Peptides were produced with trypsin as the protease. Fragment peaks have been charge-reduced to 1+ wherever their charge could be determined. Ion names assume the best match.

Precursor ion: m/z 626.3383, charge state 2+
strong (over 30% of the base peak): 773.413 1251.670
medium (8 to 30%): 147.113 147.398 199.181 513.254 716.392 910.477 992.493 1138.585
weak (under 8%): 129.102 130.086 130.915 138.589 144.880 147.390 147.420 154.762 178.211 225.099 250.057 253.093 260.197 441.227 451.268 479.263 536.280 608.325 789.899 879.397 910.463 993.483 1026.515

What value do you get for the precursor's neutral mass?
By the relation M = (m/z − 1.00728) × 2, M is 1250.662 Da.

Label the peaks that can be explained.
ion	m/z
y1 +K	147.11
y2 +L	260.20
y7	716.39
y8 +G	773.41
y9 +H	910.48
y10^2 +D	513.25
y11 +I	1138.59
b4	479.26
b5 +G	536.28
b10	992.49
y1-H2O	129.10
y1-NH3	130.09
a2	199.18
a4	451.27
p	1251.67
int(DH-CO)	225.10
int(DH)	253.09

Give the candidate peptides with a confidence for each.
IIDHGPSSGQLK - 0.99

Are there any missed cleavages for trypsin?
No site was missed.

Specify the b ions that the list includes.
b4, b5 and b10.

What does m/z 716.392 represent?
The m/z 716.392 peak is y7, meaning the last 7 residues (PSSGQLK), charge 1+.

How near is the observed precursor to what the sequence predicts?
Expected m/z 626.3382; deviation +0.1 ppm.